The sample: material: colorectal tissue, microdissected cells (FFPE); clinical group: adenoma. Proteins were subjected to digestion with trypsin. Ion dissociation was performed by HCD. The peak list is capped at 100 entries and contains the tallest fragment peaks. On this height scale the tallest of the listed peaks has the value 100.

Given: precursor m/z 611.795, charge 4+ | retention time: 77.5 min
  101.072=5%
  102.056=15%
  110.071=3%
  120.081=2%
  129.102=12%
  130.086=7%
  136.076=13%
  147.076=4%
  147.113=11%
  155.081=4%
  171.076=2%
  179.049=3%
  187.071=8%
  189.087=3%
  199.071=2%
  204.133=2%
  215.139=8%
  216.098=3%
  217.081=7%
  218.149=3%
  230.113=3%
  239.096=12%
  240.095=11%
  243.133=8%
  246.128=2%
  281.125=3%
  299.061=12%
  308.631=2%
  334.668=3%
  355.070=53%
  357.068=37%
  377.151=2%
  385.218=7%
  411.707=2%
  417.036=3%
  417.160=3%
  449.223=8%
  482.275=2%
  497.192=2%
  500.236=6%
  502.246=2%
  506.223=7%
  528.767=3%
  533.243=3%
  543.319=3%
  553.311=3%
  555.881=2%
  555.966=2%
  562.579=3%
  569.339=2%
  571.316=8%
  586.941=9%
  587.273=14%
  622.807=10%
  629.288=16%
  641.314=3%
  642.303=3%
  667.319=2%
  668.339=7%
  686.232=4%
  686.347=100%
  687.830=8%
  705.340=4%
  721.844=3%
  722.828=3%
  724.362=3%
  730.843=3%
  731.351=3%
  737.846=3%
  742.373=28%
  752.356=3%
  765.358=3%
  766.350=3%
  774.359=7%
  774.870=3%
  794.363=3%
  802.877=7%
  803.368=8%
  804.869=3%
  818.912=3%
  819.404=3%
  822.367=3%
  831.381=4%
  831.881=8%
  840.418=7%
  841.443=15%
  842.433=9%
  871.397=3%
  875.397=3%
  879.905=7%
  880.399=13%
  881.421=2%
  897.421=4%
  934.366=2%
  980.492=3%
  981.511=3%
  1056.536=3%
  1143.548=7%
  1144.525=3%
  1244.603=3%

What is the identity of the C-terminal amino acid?
Lysine, i.e. K.

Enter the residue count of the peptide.
The peptide has 23 residues.

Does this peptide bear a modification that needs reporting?
Yes. Modification(s): deamidation on N20.

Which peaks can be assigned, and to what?
147.113 -> y1; 385.218 -> y3; 629.288 -> y5; 742.373 -> y6; 841.443 -> y7; 1056.536 -> y9; 528.767 -> y9^2; 1143.548 -> y10; 1244.603 -> y11; 622.807 -> y11^2; 730.843 -> y13^2; 774.359 -> y14^2; 802.877 -> y15^2; 831.381 -> y16^2; 879.905 -> y17^2; 586.941 -> y17^3; 571.316 -> b5; 686.347 -> b6; 840.418 -> b8; 449.223 -> b9^2; 129.102 -> y1-H2O; 130.086 -> y1-NH3; 724.362 -> y6-H2O; 721.844 -> y13-H2O^2; 765.358 -> y14-H2O^2; 794.363 -> y15-NH3^2; 822.367 -> y16-H2O^2; 871.397 -> y17-NH3^2; 482.275 -> b4-H2O; 553.311 -> b5-H2O; 668.339 -> b6-H2O; 334.668 -> b6-H2O^2; 411.707 -> b8-H2O^2; 880.399 -> b9-NH3; 642.303 -> b13-H2O^2; 102.056 -> a1; 543.319 -> a5; 155.081 -> int(PG); 171.076 -> int(TS-H2O); 187.071 -> int(AD); 189.087 -> int(TS); 199.071 -> int(SE-H2O); 215.139 -> int(LT); 216.098 -> int(SQ); 217.081 -> int(SE); 243.133 -> int(LE); 101.072 -> imm. Q; 110.071 -> imm. H; 587.273 -> y17^3 isotope; 731.351 -> y13^2 isotope

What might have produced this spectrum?
ERLTADPGGSSETSSQVLEN[+0.9840]HTK
Confidence: almost certain
Next best: none

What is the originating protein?
DNA repair protein complementing XP-C cells (XPC, Q01831), residues 337 to 359.

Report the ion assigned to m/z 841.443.
m/z 841.443 represents y7, namely the last 7 residues (VLENHTK), charge 1+.